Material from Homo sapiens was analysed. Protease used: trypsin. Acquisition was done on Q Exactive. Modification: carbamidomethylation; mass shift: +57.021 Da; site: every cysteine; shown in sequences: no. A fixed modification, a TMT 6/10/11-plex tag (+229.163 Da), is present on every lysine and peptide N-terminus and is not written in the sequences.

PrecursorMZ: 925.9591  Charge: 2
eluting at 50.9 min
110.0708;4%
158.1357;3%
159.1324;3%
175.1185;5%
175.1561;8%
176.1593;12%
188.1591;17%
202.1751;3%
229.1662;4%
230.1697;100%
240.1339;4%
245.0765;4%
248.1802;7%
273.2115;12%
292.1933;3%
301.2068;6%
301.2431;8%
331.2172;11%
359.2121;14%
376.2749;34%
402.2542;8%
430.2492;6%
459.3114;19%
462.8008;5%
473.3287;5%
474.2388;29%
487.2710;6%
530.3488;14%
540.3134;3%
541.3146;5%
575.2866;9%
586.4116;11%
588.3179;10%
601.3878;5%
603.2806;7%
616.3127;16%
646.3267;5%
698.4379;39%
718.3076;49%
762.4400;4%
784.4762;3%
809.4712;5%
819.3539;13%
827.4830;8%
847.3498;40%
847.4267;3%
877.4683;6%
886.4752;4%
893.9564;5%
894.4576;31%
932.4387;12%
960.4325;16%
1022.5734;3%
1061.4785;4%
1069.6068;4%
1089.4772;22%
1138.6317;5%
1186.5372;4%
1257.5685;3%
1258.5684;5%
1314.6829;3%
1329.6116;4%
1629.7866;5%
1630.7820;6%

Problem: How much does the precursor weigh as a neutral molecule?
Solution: Subtract 1.00728 from the m/z and multiply the result by 2: 1849.904 Da.

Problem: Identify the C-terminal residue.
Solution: The residue is lysine (K).

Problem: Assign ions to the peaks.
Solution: 376.2749: y1 | 762.4400: y5 | 359.2121: b1 | 474.2388: b2 | 603.2806: b3 | 718.3076: b4 | 847.3498: b5 | 960.4325: b6 | 1089.4772: b7 | 1186.5372: b8 | 1257.5685: b9 | 459.3114: y2-CH4SO | 530.3488: y3-CH4SO | 601.3878: y4-CH4SO | 698.4379: y5-CH4SO | 827.4830: y6-CH4SO | 1069.6068: y8-CH4SO | 616.3127: y9-NH3++ | 331.2172: a1 | 575.2866: a3 | 819.3539: a5 | 932.4387: a6 | 1061.4785: a7 | 893.9564: precursor-CH4SO++ | 240.1339: int(PAA) | 230.1697: whole tag | 1258.5684: b9 M+1

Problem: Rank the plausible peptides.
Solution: EDEDEIEPAAM(ox)K, probability 99%

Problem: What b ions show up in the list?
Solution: b1, b2, b3, b4, b5, b6, b7, b8 and b9.